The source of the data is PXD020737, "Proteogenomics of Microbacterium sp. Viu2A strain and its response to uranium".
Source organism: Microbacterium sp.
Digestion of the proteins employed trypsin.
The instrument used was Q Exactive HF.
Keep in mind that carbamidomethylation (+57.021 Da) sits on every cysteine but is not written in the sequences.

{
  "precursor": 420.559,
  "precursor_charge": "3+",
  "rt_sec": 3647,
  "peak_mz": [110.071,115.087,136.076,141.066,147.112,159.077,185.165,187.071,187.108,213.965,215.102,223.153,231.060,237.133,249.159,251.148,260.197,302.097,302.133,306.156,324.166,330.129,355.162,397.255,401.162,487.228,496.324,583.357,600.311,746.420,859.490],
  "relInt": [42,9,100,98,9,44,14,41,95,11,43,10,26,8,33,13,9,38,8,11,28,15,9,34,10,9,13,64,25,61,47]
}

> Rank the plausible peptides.
ADDVLYSVHLK
P(correct): 99%

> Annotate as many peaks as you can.
110.07 imm(H); 136.08 imm(Y); 147.11 y1; 159.08 a2; 187.07 b2; 187.11 internal SV; 215.10 internal DV; 223.15 internal HL-28; 231.06 internal DD; 237.13 internal VH; 251.15 internal HL; 260.20 y2; 302.10 b3; 306.16 internal SVH-18; 324.17 internal SVH; 330.13 internal DDV; 397.26 y3; 401.16 b4; 487.23 internal YSVH; 496.32 y4; 583.36 y5; 746.42 y6; 859.49 y7

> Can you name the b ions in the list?
b2, b3 and b4.